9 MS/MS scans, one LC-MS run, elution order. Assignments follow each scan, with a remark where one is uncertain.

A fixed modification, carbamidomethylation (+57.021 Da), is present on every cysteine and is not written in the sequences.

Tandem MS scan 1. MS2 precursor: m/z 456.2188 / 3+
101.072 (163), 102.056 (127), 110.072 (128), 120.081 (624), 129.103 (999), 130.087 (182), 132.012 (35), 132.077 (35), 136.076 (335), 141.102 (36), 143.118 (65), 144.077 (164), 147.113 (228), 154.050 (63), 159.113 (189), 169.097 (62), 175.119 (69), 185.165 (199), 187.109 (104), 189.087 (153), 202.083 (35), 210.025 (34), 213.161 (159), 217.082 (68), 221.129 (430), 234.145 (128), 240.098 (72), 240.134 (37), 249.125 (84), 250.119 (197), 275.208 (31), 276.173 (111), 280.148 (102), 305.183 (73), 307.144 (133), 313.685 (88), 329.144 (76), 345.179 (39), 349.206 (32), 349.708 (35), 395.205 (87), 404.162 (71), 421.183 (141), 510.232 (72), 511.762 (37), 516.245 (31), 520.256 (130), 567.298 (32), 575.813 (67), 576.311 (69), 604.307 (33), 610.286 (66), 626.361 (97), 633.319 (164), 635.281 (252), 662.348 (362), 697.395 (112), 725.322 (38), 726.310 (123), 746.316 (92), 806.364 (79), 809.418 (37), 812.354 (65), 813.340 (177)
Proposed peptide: FKEQAQDVNCK
Confidence: 99%
Other possibilities: none
Theoretical neutral mass: 1365.6347 Da
Precursor error: -0.1 ppm
Source protein: Uncharacterized protein (PF3D7_1324600, Q8IE71)
Observed mass: 1365.635 Da
Marked peaks: {"147.113": "y1", "307.144": "y2", "421.183": "y3", "520.256": "y4", "635.281": "y5", "610.286": "y10(2+)", "276.173": "b2", "604.307": "b5", "129.103": "y1-H2O", "130.087": "y1-NH3", "404.162": "y3-NH3", "746.316": "y6-NH3", "516.245": "b4-NH3", "576.311": "a5", "329.144": "internal-EQA", "101.072": "Q immonium", "102.056": "E immonium", "120.081": "F immonium"}
Further peaks fit a co-eluting peptide: VSSQDYGR, 2+, precursor 456.22. Ions: y1 175.119, b2 187.109, y3 395.205, y4 510.232, y6 725.322, y7 812.354

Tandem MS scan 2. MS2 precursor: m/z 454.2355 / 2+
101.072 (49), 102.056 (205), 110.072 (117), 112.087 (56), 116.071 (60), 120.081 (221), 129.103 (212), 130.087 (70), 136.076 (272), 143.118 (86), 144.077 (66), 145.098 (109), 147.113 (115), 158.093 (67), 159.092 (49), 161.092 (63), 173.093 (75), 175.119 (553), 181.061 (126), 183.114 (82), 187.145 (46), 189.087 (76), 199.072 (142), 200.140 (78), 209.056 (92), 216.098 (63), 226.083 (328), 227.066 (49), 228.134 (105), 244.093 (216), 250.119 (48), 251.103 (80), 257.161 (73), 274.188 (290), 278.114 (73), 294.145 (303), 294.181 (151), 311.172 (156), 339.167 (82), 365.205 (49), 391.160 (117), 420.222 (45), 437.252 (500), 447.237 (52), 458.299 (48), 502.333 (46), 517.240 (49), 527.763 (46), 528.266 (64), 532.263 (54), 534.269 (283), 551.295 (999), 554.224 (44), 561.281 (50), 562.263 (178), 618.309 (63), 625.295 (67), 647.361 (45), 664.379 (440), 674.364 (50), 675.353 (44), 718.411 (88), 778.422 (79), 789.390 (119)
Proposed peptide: ENINYVR
Confidence: 98%
Other possibilities: none
Theoretical neutral mass: 906.4559 Da
Precursor error: +0.6 ppm
Source protein: Secreted ookinete protein, putative (PF3D7_0721700, Q8IBN4)
Observed mass: 906.456 Da
Marked peaks: {"175.119": "y1", "274.188": "y2", "437.252": "y3", "551.295": "y4", "664.379": "y5", "778.422": "y6", "244.093": "b2", "158.093": "y1-NH3", "257.161": "y2-NH3", "420.222": "y3-NH3", "534.269": "y4-NH3", "226.083": "b2-H2O", "227.066": "b2-NH3", "339.167": "b3-H2O", "102.056": "a1", "216.098": "a2", "200.140": "internal-NI-CO", "228.134": "internal-NI", "250.119": "internal-NY-CO", "278.114": "internal-NY", "112.087": "R-NH3 immonium", "136.076": "Y immonium"}

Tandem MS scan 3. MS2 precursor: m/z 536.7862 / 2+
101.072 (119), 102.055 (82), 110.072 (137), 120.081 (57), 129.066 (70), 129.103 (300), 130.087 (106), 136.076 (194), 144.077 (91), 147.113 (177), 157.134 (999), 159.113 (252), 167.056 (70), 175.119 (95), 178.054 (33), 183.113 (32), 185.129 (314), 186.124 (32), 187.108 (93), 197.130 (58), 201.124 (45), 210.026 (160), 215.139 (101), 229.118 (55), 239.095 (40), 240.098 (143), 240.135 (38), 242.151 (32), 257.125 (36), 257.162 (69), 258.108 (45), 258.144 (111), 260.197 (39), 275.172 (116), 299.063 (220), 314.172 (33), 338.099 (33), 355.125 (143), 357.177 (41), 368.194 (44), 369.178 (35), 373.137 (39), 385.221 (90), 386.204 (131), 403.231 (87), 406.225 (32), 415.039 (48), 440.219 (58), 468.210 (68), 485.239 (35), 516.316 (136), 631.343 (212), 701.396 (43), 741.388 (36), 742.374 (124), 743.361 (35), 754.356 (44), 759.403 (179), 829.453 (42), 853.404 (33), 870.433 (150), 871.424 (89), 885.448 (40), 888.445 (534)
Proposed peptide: AIEQDLQQK
Confidence: 99%
Other possibilities: none
Theoretical neutral mass: 1071.5560 Da
Precursor error: +1.7 ppm
Source protein: Early transcribed membrane protein 10.2 (PF3D7_1033200, Q8IJ76)
Observed mass: 1071.558 Da
Marked peaks: {"147.113": "y1", "275.172": "y2", "403.231": "y3", "516.316": "y4", "631.343": "y5", "759.403": "y6", "888.445": "y7", "185.129": "b2", "314.172": "b3", "129.103": "y1-H2O", "130.087": "y1-NH3", "257.162": "y2-H2O", "258.144": "y2-NH3", "385.221": "y3-H2O", "386.204": "y3-NH3", "741.388": "y6-H2O", "742.374": "y6-NH3", "870.433": "y7-H2O", "871.424": "y7-NH3", "157.134": "a2", "201.124": "internal-DL-CO", "229.118": "internal-DL", "240.098": "internal-EQ-H2O", "242.151": "internal-LQ", "257.125": "internal-QQ", "258.108": "internal-EQ", "355.125": "internal-EQD-H2O", "357.177": "internal-QDL", "373.137": "internal-EQD", "485.239": "internal-QDLQ", "101.072": "Q immonium", "102.055": "E immonium"}

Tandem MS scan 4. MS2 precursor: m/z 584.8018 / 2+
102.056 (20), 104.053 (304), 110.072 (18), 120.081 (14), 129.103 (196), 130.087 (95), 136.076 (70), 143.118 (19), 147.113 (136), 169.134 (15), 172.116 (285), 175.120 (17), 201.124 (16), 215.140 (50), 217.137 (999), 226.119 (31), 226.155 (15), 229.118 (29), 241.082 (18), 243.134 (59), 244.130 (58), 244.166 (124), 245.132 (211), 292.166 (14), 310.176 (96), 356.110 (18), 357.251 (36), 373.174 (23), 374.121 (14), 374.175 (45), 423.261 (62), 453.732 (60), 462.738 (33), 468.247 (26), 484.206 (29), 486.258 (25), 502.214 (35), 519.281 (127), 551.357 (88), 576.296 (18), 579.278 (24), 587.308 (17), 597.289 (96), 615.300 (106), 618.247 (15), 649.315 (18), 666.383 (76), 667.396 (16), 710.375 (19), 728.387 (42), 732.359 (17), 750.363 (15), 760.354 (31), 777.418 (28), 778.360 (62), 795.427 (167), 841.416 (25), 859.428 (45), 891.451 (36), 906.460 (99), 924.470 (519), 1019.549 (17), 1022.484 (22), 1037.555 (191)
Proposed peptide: MLEEDKLYK
Confidence: 99%
Other possibilities: none
Theoretical neutral mass: 1167.5846 Da
Precursor error: +3.8 ppm
Source protein: Exported protein family 1 (PF3D7_0114000, B9ZSJ2)
Observed mass: 1167.589 Da
Marked peaks: {"147.113": "y1", "310.176": "y2", "423.261": "y3", "551.357": "y4", "666.383": "y5", "795.427": "y6", "924.470": "y7", "462.738": "y7(2+)", "1037.555": "y8", "519.281": "y8(2+)", "245.132": "b2", "374.175": "b3", "618.247": "b5", "859.428": "b7", "1022.484": "b8", "129.103": "y1-H2O", "130.087": "y1-NH3", "292.166": "y2-H2O", "777.418": "y6-H2O", "906.460": "y7-H2O", "453.732": "y7-H2O(2+)", "1019.549": "y8-H2O", "841.416": "b7-H2O", "217.137": "a2", "215.140": "internal-LE-CO", "243.134": "internal-LE", "244.130": "internal-DK", "356.110": "internal-EED-H2O", "373.174": "internal-EDK", "374.121": "internal-EED", "486.258": "internal-EDKL", "502.214": "internal-EEDK", "102.056": "E immonium", "104.053": "M immonium", "136.076": "Y immonium"}

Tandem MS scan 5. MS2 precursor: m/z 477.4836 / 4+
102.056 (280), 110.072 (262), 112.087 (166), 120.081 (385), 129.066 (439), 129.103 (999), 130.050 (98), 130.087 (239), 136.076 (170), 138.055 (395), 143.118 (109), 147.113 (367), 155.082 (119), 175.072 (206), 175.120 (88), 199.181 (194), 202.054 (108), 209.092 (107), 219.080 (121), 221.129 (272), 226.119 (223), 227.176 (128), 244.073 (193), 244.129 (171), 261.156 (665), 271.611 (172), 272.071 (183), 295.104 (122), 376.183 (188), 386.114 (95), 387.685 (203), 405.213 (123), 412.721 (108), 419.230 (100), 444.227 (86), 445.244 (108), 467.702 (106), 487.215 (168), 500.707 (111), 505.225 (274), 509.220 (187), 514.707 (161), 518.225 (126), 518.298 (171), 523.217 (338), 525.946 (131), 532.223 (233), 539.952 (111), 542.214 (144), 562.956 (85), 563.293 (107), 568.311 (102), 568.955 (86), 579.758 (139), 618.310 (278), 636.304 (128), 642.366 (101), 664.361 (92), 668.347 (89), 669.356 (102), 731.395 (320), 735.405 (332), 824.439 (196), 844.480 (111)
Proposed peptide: ECNRPDGPHILIEDNK
Confidence: 99%
Other possibilities: none
Theoretical neutral mass: 1905.9003 Da
Precursor error: +2.6 ppm
Source protein: ATP synthase-associated protein, putative (PF3D7_1417900, C6S3H7)
Observed mass: 1905.905 Da
Marked peaks: {"147.113": "y1", "261.156": "y2", "376.183": "y3", "505.225": "y4", "618.310": "y5", "731.395": "y6", "844.480": "y7", "568.311": "y10(2+)", "539.952": "y14(3+)", "405.213": "y14(4+)", "532.223": "b9(2+)", "129.103": "y1-H2O", "130.087": "y1-NH3", "244.129": "y2-NH3", "487.215": "y4-H2O", "272.071": "b2-H2O", "386.114": "b3-H2O", "542.214": "b4-H2O", "271.611": "b4-H2O(2+)", "523.217": "b9-H2O(2+)", "579.758": "b10-H2O(2+)", "636.304": "b11-H2O(2+)", "102.056": "a1", "110.072": "H immonium", "112.087": "R-NH3 immonium"}

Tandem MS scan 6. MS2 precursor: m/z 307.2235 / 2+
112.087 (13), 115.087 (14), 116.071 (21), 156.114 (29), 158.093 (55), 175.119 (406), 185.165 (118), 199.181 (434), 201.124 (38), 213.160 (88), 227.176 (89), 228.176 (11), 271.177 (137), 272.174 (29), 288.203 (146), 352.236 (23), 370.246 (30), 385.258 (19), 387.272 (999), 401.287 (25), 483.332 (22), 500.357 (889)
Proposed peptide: no reliable match
Observed mass: 612.432 Da

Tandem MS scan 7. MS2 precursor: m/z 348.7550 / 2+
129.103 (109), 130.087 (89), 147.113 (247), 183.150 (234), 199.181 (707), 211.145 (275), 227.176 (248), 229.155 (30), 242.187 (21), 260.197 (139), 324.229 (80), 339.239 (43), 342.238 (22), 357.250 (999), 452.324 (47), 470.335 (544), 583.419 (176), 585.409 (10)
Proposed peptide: unidentified
Observed mass: 695.495 Da

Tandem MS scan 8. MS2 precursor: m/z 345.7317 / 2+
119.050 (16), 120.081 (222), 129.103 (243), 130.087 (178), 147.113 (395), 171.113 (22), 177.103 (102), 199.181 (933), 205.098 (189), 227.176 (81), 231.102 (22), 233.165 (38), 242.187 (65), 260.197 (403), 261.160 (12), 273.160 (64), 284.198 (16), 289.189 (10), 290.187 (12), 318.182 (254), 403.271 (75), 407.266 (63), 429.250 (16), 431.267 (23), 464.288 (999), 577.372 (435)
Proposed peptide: no reliable match
Observed mass: 689.449 Da

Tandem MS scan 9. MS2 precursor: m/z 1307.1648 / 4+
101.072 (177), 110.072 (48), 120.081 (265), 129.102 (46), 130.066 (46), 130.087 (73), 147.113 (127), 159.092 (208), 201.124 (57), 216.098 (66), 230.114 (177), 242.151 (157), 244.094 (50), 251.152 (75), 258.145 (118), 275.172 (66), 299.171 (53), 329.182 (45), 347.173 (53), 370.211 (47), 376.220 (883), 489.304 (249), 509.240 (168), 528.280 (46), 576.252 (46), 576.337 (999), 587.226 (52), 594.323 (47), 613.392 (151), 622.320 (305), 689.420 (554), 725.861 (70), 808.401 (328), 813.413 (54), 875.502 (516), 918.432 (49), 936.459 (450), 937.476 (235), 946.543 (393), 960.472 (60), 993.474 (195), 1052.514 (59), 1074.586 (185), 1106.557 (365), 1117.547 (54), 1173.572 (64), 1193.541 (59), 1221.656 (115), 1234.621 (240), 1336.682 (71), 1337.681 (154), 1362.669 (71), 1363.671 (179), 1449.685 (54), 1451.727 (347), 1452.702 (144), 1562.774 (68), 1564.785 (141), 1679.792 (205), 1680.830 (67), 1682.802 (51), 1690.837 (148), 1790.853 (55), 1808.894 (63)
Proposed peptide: no reliable match
Observed mass: 5224.630 Da

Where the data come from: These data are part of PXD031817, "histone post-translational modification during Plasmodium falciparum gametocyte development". The sample analysed here came from Plasmodium falciparum 3D7. Sample conditions: strain: 3D7; material: gametocytes; extract: acid-extracted histones, in-gel digest. The proteins had been digested by trypsin. The mass spectrometer was Q Exactive Plus.